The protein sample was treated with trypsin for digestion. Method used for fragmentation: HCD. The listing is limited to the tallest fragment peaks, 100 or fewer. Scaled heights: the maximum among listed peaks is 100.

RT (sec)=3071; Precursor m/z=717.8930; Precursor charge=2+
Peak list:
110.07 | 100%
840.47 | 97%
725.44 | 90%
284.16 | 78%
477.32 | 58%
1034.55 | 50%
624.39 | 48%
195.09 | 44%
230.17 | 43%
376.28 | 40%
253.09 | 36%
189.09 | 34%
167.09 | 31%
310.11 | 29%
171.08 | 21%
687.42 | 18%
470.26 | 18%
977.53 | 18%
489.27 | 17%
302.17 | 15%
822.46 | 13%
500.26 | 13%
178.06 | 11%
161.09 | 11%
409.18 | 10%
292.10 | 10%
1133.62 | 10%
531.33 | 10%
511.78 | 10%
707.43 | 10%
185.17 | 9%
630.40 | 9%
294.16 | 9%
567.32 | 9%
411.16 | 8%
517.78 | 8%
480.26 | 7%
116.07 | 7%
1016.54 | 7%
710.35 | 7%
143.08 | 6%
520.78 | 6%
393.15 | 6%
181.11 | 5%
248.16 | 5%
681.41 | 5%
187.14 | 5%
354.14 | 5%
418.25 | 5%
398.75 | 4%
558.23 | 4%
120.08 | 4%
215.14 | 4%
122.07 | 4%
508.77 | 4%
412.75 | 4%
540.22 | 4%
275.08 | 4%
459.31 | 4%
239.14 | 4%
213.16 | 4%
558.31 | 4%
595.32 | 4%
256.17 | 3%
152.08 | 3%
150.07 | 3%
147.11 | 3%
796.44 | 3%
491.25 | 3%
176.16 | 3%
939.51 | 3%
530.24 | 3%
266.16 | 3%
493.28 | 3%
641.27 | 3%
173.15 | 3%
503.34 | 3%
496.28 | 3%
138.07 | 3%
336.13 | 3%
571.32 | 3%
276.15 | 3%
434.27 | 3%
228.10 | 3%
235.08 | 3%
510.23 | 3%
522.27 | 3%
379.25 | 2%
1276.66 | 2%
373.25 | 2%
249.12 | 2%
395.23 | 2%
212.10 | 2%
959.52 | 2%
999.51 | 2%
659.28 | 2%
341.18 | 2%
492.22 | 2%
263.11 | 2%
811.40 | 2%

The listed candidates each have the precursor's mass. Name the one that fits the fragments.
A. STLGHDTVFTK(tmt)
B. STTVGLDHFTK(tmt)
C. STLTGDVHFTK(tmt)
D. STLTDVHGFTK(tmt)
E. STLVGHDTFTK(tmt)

E - STLVGHDTFTK(tmt). Ion types: b and y; matched: 7 for A, 5 for B, 7 for C, 8 for D and 15 for E.

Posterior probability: 99%
Matched peaks:
110.07: immonium H
120.08: immonium F
161.09: a2
167.09: internal GH-CO
171.08: b2-H2O
185.17: internal LV-CO
187.14: internal TL-CO
189.09: b2
195.09: internal GH
213.16: internal LV
215.14: internal TL
230.17: intact tag
249.12: internal TF
253.09: internal HD
284.16: b3-H2O
294.16: internal VGH
302.17: b3
310.11: internal GHD
336.13: internal HDT-H2O
354.14: internal HDT
376.28: y1
409.18: internal VGHD
411.16: internal GHDT
459.31: y2-H2O
477.32: y2
480.26: y6-H2O++
489.27: y6++
508.77: y7-H2O++
517.78: y7++
558.31: y8-H2O++
567.32: a6
595.32: b6
624.39: y3
707.43: y4-H2O
710.35: b7
725.44: y4
811.40: b8
822.46: y5-H2O
840.47: y5
959.52: y6-H2O
977.53: y6
1016.54: y7-H2O
1034.55: y7
1133.62: y8